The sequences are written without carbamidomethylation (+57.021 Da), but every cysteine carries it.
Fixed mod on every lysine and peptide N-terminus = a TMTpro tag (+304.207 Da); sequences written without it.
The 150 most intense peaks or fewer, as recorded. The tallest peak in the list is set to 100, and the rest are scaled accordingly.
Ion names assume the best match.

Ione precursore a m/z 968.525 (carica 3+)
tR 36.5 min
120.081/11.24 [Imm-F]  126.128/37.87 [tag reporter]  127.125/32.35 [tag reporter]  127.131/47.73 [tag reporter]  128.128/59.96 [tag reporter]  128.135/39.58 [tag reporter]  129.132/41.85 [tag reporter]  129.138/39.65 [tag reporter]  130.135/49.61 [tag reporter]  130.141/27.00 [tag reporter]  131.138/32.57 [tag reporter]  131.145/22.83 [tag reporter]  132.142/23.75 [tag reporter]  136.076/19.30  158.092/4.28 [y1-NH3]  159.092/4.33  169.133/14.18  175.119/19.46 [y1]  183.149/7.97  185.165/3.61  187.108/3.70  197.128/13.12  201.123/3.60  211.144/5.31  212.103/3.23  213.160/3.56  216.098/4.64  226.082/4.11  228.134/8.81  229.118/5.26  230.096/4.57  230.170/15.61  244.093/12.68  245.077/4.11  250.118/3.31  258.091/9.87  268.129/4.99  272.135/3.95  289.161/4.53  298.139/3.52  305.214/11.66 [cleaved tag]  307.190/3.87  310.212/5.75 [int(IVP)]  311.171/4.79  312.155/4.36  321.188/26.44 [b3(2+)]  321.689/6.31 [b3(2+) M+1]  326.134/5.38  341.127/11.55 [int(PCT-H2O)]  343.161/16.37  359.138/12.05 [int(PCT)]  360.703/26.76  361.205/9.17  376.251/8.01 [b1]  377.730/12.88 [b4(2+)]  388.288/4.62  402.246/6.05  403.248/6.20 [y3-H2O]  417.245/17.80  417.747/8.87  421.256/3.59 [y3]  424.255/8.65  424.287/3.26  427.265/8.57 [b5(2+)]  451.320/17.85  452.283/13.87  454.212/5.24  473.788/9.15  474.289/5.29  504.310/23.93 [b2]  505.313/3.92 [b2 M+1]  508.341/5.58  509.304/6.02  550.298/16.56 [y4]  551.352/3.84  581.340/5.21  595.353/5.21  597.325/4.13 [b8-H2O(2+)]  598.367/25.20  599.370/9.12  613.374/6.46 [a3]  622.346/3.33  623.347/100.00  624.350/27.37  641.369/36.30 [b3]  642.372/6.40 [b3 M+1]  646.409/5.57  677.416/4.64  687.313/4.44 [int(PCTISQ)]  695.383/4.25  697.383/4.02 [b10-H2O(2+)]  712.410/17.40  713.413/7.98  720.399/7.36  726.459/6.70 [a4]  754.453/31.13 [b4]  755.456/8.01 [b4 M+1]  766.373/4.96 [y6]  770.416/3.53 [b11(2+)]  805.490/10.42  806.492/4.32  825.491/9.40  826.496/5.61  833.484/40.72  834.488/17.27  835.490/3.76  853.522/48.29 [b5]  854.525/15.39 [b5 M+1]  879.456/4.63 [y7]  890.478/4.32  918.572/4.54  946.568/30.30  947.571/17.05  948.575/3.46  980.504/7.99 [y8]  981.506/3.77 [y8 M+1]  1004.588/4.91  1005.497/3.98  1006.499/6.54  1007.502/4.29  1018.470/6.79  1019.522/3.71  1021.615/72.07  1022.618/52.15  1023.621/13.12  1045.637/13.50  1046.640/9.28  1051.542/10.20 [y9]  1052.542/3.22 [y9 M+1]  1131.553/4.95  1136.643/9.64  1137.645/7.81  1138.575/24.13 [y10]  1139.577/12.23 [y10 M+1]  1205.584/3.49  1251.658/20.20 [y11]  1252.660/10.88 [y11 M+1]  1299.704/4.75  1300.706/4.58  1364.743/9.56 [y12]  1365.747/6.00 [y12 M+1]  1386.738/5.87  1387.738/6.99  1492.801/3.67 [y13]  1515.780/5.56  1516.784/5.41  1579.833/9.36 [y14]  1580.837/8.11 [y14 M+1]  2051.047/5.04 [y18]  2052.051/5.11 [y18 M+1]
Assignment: AQHIVPCTISQLLSATLTDEVFR
Confidence: high, 99%
Modified residues: only the fixed ones
Molecular formula: C122[13C]7H212N32[15N]2O39S
Theoretical neutral mass: 2902.5547 Da
Explained intensity: 50%
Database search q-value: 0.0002
Protein: Replication protein A 32 kDa subunit (Rpa2, Q62193)
Species: Mus musculus
Apparently also in the isolation window: FGNPLLVQDVESYDPVLNPVLNR [z=3] - y2 at 289.161; y3 at 402.246; b2 at 509.304; y5 at 598.367; b3 at 623.347; y6 at 712.410; b4 at 720.399; y7 at 825.491; b5 at 833.484; b6 at 946.568; y9 at 1021.615; b7 at 1045.637; y10 at 1136.643; y11 at 1299.704; y12 at 1386.738; y13 at 1515.780

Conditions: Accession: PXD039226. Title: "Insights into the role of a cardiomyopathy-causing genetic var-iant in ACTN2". The material is from Mus musculus. Sample details: strain: C57BL/6J; material: embryonic heart ventricle; time: embryonic day 15.5; multiplexed genotypes: wild type and homozygous Actn2 p.Met228Thr (6 each). Protein cleavage by trypsin. The mass spectrometer was Q Exactive HF.